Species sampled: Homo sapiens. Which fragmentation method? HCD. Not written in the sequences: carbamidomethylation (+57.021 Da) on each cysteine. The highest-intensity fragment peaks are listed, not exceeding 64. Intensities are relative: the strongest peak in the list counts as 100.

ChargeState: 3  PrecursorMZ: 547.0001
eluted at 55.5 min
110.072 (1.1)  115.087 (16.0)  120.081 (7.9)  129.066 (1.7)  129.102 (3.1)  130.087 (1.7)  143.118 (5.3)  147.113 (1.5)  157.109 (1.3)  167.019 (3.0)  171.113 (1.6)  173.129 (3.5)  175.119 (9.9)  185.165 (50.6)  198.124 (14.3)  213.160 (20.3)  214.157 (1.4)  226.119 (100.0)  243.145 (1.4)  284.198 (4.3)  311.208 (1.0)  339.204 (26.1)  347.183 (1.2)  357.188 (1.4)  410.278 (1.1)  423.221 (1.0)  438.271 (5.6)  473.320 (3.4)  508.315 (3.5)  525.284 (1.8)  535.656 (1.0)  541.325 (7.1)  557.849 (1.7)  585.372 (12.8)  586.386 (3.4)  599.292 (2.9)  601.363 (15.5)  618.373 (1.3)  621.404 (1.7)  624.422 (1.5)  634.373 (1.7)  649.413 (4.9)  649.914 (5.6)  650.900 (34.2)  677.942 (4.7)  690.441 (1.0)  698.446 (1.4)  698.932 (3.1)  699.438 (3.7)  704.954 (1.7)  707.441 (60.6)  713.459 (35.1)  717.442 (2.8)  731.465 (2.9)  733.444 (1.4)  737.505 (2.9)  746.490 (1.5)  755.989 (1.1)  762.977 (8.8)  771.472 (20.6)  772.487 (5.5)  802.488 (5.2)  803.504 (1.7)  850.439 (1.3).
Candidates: {"PQIVSVAARMLKVAR": "secure, 99%"}
Molecular formula: C72H131N23O18S; Monoisotopic mass: 1637.9763 Da; Precursor mass error: +1.3 ppm; Share of listed intensity explained: 70%; Cleavages seen: 9 of 14; Protein match: Isochorismatase domain-containing protein 2 (ISOC2, Q96AB3); Residues: 35-49; Observed mass: 1637.978 Da
Peak identities:
110.072 (1.1)[?]  115.087 (16.0)[?]  120.081 (7.9)[?]  129.066 (1.7)[?]  129.102 (3.1)[?]  130.087 (1.7)[?]  143.118 (5.3)[int(VA-CO)]  147.113 (1.5)[?]  157.109 (1.3)[y1-H2O]  167.019 (3.0)[?]  171.113 (1.6)[int(VA)]  173.129 (3.5)[?]  175.119 (9.9)[y1]  185.165 (50.6)[int(IV-CO)]  198.124 (14.3)[a2]  213.160 (20.3)[int(IV)]  214.157 (1.4)[?]  226.119 (100.0)[b2]  243.145 (1.4)[?]  284.198 (4.3)[?]  311.208 (1.0)[a3]  339.204 (26.1)[b3]  347.183 (1.2)[?]  357.188 (1.4)[?]  410.278 (1.1)[a4]  423.221 (1.0)[?]  438.271 (5.6)[b4]  473.320 (3.4)[y4]  508.315 (3.5)[y9++]  525.284 (1.8)[?]  535.656 (1.0)[?]  541.325 (7.1)[precursor-NH3+++]  557.849 (1.7)[y10++]  585.372 (12.8)[?]  586.386 (3.4)[?]  599.292 (2.9)[?]  601.363 (15.5)[y11++]  618.373 (1.3)[?]  621.404 (1.7)[?]  624.422 (1.5)[?]  634.373 (1.7)[?]  649.413 (4.9)[?]  649.914 (5.6)[?]  650.900 (34.2)[y12++]  677.942 (4.7)[?]  690.441 (1.0)[?]  698.446 (1.4)[?]  698.932 (3.1)[y13-NH3++]  699.438 (3.7)[y13-NH3++ 13C]  704.954 (1.7)[?]  707.441 (60.6)[y13++]  713.459 (35.1)[?]  717.442 (2.8)[y6]  731.465 (2.9)[?]  733.444 (1.4)[?]  737.505 (2.9)[?]  746.490 (1.5)[?]  755.989 (1.1)[?]  762.977 (8.8)[?]  771.472 (20.6)[y14++]  772.487 (5.5)[?]  802.488 (5.2)[?]  803.504 (1.7)[?]  850.439 (1.3)[?].